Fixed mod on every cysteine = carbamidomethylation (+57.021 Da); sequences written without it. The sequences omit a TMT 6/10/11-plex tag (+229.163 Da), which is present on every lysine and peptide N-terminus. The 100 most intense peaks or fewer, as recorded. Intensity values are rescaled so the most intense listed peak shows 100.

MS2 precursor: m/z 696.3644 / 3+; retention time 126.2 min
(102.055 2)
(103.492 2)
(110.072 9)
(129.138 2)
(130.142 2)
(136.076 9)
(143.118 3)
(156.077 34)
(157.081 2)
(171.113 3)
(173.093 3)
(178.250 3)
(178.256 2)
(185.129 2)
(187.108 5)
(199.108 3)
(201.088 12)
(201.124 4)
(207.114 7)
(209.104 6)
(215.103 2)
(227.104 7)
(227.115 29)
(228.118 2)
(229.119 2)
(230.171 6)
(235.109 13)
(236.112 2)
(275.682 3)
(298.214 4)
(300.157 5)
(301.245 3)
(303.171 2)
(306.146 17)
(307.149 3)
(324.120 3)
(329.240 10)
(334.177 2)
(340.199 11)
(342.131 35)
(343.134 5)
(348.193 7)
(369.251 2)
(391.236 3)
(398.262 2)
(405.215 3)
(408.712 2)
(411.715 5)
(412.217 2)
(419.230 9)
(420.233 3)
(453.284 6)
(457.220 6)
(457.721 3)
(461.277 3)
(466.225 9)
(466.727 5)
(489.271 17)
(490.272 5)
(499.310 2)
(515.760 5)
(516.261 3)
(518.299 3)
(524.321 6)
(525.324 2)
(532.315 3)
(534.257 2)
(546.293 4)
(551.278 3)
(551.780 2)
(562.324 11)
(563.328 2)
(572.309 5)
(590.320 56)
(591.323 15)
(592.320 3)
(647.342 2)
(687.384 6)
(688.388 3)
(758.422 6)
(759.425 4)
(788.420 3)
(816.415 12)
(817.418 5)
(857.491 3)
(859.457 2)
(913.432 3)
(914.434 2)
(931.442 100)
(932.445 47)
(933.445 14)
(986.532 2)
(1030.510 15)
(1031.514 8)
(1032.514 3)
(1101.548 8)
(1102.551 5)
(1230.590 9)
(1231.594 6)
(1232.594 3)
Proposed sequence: VCTPEDVAEVAYALIAH (99%)
Calculated mass: 2086.0608 Da | Explained intensity: 89% | Backbone bonds with an ion: 15 of 16 | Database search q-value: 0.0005 | Source protein: Short-chain dehydrogenase/reductase SDR (Dhaf_3341, B8G2K9) | Position in protein: 212-228 | Organism: Desulfitobacterium hafniense | Neutral mass: 2086.071 Da | Specificity: one end was not made by the enzyme | Residues whose order the peaks leave open: P4-E5
Interpreted peaks: 156.08 [y1], 227.12 [y2], 340.20 [y3], 453.28 [y4], 524.32 [y5], 687.38 [y6], 758.42 [y7], 857.49 [y8], 986.53 [y9], 329.24 [b1], 489.27 [b2], 590.32 [b3], 816.42 [b5], 931.44 [b6], 1030.51 [b7], 1101.55 [b8], 1230.59 [b9], 209.10 [y2-H2O], 572.31 [b3-H2O], 913.43 [b6-H2O], 301.25 [a1], 461.28 [a2], 562.32 [a3], 788.42 [a5], 143.12 [internal-VA-CO], 171.11 [internal-VA], 173.09 [internal-AE-CO], 185.13 [internal-AL], 187.11 [internal-DV-CO], 199.11 [internal-TP], 201.09 [internal-AE], 201.12 [internal-EV-CO], 207.11 [internal-AY-CO], 215.10 [internal-DV], 227.10 [internal-PE], 229.12 [internal-EV], 235.11 [internal-AY], 298.21 [internal-ALI], 300.16 [internal-VAE], 306.15 [internal-AYA], 324.12 [internal-PED-H2O], 334.18 [internal-VAY], 342.13 [internal-PED], 348.19 [internal-YAL], 369.25 [internal-ALIA], 405.22 [internal-VAYA], 419.23 [internal-AYAL], 102.06 [immonium E], 110.07 [immonium H], 136.08 [immonium Y], 230.17 [tag ion], 129.14 [tag reporter], 130.14 [tag reporter], 157.08 [y1 iso1], 228.12 [y2 iso1], 236.11 [internal-AY iso1], 307.15 [internal-AYA iso1], 343.13 [internal-PED iso1], 420.23 [internal-AYAL iso1], 490.27 [b2 iso1], 525.32 [y5 iso1], 563.33 [a3 iso1], 591.32 [b3 iso1], 688.39 [y6 iso1], 759.43 [y7 iso1], 817.42 [b5 iso1], 914.43 [b6-H2O iso1], 932.45 [b6 iso1], 933.45 [b6 iso2], 1031.51 [b7 iso1], 1032.51 [b7 iso2], 1102.55 [b8 iso1], 1231.59 [b9 iso1], 1232.59 [b9 iso2]

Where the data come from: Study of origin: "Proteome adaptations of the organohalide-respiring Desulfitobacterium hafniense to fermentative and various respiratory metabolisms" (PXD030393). Origin (species): Desulfitobacterium hafniense DCB-2. Sample details: strain: DCB-2; material: cells; extract: OFF-Gel peptide fraction; fraction: 01. Proteins were proteolysed with trypsin. Setup: Orbitrap Fusion Lumos, HCD.